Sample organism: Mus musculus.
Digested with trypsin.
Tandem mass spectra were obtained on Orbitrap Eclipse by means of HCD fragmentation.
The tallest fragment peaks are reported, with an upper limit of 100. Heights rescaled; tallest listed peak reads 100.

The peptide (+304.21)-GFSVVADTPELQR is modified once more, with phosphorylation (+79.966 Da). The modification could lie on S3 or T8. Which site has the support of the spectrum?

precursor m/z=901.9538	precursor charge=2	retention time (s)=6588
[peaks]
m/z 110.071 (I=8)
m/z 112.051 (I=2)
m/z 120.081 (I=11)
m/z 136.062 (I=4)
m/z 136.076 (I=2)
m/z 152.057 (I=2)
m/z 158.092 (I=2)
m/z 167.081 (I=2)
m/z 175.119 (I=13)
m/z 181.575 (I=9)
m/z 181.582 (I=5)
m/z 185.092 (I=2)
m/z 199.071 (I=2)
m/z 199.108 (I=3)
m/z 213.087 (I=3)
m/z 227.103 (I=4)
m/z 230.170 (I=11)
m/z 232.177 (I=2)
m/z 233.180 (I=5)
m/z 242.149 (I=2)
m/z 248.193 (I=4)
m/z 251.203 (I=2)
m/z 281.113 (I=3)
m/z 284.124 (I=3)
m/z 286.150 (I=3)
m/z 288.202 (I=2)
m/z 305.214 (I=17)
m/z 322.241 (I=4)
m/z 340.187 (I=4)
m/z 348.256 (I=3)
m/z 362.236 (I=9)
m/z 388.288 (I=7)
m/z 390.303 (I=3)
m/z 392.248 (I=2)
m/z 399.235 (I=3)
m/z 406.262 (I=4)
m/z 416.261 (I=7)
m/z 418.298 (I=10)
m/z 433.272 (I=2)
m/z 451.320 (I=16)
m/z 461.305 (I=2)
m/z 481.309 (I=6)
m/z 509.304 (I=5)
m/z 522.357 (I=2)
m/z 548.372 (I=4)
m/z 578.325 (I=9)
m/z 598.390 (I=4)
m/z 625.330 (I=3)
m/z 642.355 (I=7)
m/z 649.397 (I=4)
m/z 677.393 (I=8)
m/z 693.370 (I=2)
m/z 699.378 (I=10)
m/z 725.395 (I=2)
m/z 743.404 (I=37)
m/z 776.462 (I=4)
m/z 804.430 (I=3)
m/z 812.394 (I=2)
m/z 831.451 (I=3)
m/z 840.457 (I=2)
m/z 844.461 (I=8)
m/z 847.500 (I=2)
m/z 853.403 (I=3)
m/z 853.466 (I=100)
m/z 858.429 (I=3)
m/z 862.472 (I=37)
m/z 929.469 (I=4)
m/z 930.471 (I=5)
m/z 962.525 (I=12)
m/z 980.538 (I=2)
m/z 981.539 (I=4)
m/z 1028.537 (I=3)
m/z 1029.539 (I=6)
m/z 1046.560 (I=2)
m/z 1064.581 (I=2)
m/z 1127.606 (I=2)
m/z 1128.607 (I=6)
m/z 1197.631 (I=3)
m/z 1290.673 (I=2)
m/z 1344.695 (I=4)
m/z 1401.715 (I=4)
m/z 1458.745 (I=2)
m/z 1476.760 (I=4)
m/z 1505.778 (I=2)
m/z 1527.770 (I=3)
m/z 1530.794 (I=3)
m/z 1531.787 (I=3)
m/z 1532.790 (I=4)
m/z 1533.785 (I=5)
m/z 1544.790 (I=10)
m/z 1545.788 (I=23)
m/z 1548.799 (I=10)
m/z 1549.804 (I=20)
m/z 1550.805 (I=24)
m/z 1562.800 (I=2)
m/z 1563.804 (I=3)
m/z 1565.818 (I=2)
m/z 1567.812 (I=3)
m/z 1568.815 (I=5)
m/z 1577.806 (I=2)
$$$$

Supporting ion data: y6 at 743.404, y8 at 929.469 and y9 at 1028.537. Fit: S3, not T8. S3 carries the modification: (+304.21)-GFS(+79.97)VVADTPELQR.

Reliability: confident
Fragment assignments: 743.404 y6; 305.214 intact tag; 175.119 y1; 962.525 b7-H3PO4; 120.081 immonium F; 578.325 b3-H3PO4; 362.236 b1; 677.393 b4-H3PO4; 642.355 y5; 416.261 y3; 481.309 a2; 509.304 b2; 776.462 b5-H3PO4; 340.187 internal PEL; 929.469 y8; 286.150 y2-NH3; 1028.537 y9; 625.330 y5-NH3; 858.429 y7; 399.235 y3-NH3; 847.500 b6-H3PO4; 1127.606 y10; 158.092 y1-NH3; 725.395 y6-H2O